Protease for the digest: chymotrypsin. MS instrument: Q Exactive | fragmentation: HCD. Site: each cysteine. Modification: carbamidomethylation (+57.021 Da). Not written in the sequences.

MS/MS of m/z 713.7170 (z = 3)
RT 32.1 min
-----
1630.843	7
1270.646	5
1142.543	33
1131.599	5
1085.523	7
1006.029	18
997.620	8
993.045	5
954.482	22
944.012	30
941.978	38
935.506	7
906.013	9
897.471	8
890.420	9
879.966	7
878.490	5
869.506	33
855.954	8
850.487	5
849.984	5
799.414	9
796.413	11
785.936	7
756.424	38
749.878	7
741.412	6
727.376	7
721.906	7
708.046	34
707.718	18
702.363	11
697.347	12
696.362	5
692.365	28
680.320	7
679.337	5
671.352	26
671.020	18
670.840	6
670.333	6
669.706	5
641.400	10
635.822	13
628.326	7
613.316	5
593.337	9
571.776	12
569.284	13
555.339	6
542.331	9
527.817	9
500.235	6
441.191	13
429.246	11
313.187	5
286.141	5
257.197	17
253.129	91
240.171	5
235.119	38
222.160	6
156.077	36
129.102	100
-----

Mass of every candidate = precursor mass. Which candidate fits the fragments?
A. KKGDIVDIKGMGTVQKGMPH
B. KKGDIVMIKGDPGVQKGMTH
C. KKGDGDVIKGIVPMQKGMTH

Answer: A
Matched b and y ion counts: 32 for A, 13 for B and 7 for C.

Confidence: 99%
Peaks accounted for: 129.102: b(2)++; 156.077: y(1); 235.119: y(2)-H2O; 240.171: b(2)-NH3; 253.129: y(2); 257.197: b(2); 286.141: internal-GDI; 429.246: b(4); 441.191: y(4); 527.817: b(10)++; 542.331: b(5); 569.284: y(5); 571.776: y(11)++; 593.337: b(11)++; 628.326: y(18)+++; 635.822: y(12)++; 641.400: b(6); 671.020: y(19)+++; 671.352: y(19)+++ isotope; 680.320: y(6)-NH3; 692.365: y(13)++; 697.347: y(6); 707.718: precursor-H2O+++; 708.046: precursor-NH3+++; 721.906: b(14)++; 749.878: y(14)++; 756.424: b(7); 785.936: b(15)++; 796.413: y(7); 799.414: y(15)++; 849.984: b(16)++; 850.487: b(16)++ isotope; 855.954: y(16)++; 869.506: b(8); 878.490: b(17)++; 935.506: b(18)-NH3++; 941.978: y(18)++; 944.012: b(18)++; 954.482: y(9); 1006.029: y(19)++; 1085.523: y(10); 1142.543: y(11); 1270.646: y(12)